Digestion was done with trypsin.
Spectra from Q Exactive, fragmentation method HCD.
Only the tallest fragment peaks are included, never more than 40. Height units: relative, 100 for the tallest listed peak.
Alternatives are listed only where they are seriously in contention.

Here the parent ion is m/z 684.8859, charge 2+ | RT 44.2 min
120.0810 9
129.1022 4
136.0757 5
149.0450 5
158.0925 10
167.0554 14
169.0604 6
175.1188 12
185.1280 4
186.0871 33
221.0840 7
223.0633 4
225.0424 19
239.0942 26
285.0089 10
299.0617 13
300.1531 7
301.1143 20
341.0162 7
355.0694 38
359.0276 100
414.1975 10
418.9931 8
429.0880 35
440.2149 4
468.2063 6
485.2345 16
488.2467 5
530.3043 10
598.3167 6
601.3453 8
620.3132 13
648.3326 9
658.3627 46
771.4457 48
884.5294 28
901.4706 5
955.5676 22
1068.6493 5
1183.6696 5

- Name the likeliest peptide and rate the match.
  NADLAIIGAGGAGLR
ID confidence: 0.99

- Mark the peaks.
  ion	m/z
a2	158.0925
b2-NH3	169.0604
y1	175.1188
internal LA	185.1280
b2	186.0871
internal ADL	300.1531
b3	301.1143
b4	414.1975
b5-NH3	468.2063
b5	485.2345
y6	530.3043
b6	598.3167
y7	601.3453
y8	658.3627
y9	771.4457
y10	884.5294
y11	955.5676
y12	1068.6493
y13	1183.6696

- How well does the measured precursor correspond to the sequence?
  Since the calculated m/z is 684.8833, the error works out to +3.7 ppm.